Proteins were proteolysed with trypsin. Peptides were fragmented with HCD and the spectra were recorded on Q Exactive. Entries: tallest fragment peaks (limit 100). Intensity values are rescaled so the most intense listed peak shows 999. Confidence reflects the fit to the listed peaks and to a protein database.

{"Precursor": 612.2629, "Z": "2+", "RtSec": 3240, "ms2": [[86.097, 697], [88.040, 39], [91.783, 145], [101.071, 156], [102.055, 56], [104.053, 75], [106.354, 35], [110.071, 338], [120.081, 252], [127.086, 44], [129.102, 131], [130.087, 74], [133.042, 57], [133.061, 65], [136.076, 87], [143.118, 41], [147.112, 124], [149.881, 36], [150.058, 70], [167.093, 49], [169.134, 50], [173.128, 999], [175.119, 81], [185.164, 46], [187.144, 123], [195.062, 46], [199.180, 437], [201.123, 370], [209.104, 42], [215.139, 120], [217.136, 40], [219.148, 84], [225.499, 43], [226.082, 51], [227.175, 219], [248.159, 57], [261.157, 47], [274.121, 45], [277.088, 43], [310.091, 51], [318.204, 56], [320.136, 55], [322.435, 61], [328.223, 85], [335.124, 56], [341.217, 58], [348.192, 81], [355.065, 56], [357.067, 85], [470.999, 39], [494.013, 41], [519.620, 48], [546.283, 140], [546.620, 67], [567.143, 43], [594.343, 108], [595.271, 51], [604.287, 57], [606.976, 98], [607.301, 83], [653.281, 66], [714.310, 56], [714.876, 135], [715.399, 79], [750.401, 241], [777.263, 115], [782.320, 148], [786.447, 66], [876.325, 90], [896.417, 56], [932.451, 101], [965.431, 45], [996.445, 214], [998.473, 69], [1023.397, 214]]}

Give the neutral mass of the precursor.
Multiplying (m/z − 1.00728) by 2 gives a neutral mass of 1222.511 Da.

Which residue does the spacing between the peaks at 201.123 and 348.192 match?
It works out to 147.069, which fits phenylalanine (F) (residue mass 147.068).

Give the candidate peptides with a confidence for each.
TVFVGHTGDC[Carbamidomethyl]M - confident, 99%

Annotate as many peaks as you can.
150.058 → y1
310.091 → y2
777.263 → y7
876.325 → y8
1023.397 → y9
201.123 → b2
348.192 → b3
896.417 → b9-H2O
173.128 → a2
88.040 → D immonium
104.053 → M immonium
110.071 → H immonium
120.081 → F immonium
133.042 → C(cam) immonium

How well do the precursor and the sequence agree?
Since the calculated m/z is 612.2628, the error works out to +0.1 ppm.